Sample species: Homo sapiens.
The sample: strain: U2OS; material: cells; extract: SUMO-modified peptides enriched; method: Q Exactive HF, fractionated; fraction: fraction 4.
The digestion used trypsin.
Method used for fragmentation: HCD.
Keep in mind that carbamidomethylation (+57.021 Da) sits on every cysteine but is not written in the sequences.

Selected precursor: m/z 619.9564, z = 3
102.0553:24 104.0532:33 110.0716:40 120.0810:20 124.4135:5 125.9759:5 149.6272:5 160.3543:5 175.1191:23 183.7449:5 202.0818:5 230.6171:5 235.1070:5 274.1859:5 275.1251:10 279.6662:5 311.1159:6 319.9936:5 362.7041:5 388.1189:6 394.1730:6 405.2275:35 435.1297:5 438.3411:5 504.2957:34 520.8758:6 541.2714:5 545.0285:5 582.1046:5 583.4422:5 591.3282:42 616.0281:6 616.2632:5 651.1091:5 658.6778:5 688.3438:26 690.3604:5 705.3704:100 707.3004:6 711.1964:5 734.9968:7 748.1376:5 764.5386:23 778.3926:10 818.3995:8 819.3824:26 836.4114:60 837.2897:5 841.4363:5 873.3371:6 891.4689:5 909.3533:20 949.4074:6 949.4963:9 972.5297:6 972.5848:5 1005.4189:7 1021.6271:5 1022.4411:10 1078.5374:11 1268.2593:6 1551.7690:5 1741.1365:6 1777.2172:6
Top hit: FSDQNSTELMNSVMVR (confidence 0.99)
Modified residues: none
Chemical formula: C76H124N22O28S2
Theoretical neutral mass: 1856.8397 Da
Bond coverage: 10 of 15
Species: Homo sapiens
Measured neutral mass: 1856.847 Da
Residues the ladder does not order: F1-S2, D3-T7
Peaks accounted for: 705.3704: y6, 836.4114: y7, 591.3282: y5, 405.2275: y3, 504.2957: y4, 104.0532: immonium M, 688.3438: y6-NH3, 819.3824: y7-NH3, 102.0553: immonium E, 175.1191: y1, 120.0810: immonium F, 909.3533: b8, 1078.5374: y9, 1022.4411: b9, 949.4963: y8, 818.3995: y7-H2O, 1005.4189: b9-NH3, 235.1070: b2, 202.0818: int. NS, 274.1859: y2